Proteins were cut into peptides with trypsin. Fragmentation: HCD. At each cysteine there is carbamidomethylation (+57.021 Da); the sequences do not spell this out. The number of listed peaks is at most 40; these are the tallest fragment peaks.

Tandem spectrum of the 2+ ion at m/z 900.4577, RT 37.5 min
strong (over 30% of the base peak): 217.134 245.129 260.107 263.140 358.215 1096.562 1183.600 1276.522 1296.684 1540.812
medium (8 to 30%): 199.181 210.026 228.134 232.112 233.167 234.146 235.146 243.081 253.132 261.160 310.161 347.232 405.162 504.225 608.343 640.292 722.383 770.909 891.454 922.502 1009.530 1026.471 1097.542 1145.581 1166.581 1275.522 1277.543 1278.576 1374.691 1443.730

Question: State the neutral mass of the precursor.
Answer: 1798.901 Da, found by subtracting 1.00728 from the m/z and multiplying the difference by 2.

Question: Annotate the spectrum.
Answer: 234.146 y2; 347.232 y3; 608.343 y5; 722.383 y6; 922.502 y8; 1009.530 y9; 1096.562 y10; 1183.600 y11; 1296.684 y12; 1443.730 y13; 1540.812 y14; 770.909 y14++; 260.107 b2; 504.225 b4; 1166.581 y11-NH3; 232.112 a2; 891.454 precursor-H2O++; 217.134 int PF-CO; 228.134 int LN; 233.167 int FI-CO; 245.129 int PF; 261.160 int FI; 358.215 int PFI; 405.162 int CPF

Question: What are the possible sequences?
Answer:
- VCPFISSSSLNNFLSK, firm

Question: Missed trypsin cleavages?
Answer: There are none.

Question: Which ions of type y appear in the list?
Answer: y2, y3, y5, y6, y8, y9, y10, y11, y12, y13 and y14.

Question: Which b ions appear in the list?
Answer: b2 and b4.